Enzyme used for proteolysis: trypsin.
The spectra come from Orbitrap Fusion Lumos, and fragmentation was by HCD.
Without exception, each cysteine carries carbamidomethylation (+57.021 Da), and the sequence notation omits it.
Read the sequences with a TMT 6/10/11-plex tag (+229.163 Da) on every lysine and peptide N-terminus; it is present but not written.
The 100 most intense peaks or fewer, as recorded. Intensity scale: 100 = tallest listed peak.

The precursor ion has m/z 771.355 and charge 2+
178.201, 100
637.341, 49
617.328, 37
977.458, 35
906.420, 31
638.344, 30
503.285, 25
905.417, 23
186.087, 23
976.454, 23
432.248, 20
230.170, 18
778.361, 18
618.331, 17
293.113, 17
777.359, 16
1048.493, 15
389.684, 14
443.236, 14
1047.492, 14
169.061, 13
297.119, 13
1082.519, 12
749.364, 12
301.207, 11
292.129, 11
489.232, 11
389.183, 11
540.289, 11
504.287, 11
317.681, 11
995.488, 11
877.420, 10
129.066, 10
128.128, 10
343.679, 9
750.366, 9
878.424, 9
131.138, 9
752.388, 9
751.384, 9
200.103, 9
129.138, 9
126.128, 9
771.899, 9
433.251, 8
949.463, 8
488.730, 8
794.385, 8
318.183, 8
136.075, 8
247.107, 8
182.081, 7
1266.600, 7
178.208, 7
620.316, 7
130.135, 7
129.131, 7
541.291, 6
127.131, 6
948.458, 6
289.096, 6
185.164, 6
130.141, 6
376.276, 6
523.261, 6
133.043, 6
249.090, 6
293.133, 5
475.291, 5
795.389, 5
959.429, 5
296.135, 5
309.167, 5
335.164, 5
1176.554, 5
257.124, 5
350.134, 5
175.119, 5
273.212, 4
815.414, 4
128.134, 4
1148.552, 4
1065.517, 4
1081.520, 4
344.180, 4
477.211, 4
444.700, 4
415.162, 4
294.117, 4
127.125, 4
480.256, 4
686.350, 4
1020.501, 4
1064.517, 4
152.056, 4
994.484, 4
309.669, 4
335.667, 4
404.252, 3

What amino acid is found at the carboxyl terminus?
Y = tyrosine.

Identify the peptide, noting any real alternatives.
AMANCQAAQGQY
Estimated confidence: firm, 99%

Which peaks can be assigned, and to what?
tag reporter (126.128); tag reporter (127.125); tag reporter (127.131); tag reporter (128.128); tag reporter (128.134); tag reporter (129.131); tag reporter (129.138); tag reporter (130.135); tag reporter (130.141); tag reporter (131.138); imm. C(cam) (133.043); imm. Y (136.075); y1 (182.081); cleaved tag (230.170); internal-AQG (257.124); a1 (273.212); y2-H2O (292.129); y2-NH3 (293.113); y2-NH3 iso1 (294.117); b1 (301.207); y3-NH3 (350.134); a2 (404.252); b2 (432.248); b2 iso1 (433.251); a3 (475.291); y4-H2O (477.211); b3 (503.285); b3 iso1 (504.287); b4 (617.328); b4 iso1 (618.331); a5 (749.364); a5 iso1 (750.366); b5 (777.359); a6 (877.420); a6 iso1 (878.424); b6 (905.417); a7 (948.458); b7-NH3 (959.429); b7 (976.454); b8 (1047.492); b8 iso1 (1048.493)